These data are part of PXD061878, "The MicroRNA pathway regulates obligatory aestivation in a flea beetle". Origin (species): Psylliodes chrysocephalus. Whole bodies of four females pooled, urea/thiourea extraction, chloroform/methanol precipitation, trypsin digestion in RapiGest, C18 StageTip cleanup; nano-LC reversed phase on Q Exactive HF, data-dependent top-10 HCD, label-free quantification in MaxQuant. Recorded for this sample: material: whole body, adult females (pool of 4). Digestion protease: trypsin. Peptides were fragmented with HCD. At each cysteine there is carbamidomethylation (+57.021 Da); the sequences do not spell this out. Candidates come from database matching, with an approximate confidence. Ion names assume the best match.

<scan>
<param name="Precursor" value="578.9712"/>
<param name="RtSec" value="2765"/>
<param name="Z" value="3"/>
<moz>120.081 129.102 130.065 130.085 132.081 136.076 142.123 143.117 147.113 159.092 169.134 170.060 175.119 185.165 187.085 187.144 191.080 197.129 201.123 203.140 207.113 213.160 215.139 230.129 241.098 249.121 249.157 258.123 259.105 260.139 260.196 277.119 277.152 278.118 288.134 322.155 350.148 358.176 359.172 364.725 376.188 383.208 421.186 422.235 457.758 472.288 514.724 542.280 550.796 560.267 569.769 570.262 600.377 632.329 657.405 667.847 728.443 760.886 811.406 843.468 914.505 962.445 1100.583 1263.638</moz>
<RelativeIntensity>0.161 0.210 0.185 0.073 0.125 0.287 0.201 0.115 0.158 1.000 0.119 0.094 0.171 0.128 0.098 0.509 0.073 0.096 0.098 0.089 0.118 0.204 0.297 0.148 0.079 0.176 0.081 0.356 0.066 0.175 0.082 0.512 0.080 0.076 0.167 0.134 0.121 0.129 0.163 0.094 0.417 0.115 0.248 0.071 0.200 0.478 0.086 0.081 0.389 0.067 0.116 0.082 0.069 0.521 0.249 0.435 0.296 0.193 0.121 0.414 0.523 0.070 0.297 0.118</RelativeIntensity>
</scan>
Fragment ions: 175.119 y1, 472.288 y4, 600.377 y5, 657.405 y6, 728.443 y7, 364.725 y7++, 843.468 y8, 422.235 y8++, 914.505 y9, 457.758 y9++, 1100.583 y10, 550.796 y10++, 632.329 y11++, 667.847 y12++, 760.886 y13++, 811.406 y14++, 215.139 b2, 542.280 y10-NH3++, 197.129 b2-H2O, 383.208 b3-H2O, 187.144 a2, 201.123 internal TV, 230.129 internal WA-CO, 258.123 internal WA, 260.139 internal TW-CO, 288.134 internal TW, 322.155 internal YW-CO, 350.148 internal YW, 359.172 internal TWA, 421.186 internal WAY, 136.076 Imm-Y, 159.092 Imm-W
Assignment: ITWAYWADAGKPTVR
How sure: 99%
Formula: C82H119N21O21; Theoretical neutral mass: 1733.8889 Da; Mass error: +1.6 ppm; Intensity explained: 66%; Bonds covered: 12 of 14; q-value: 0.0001; Taxon: Psylliodes chrysocephalus; Residues the ladder does not order: P12-V14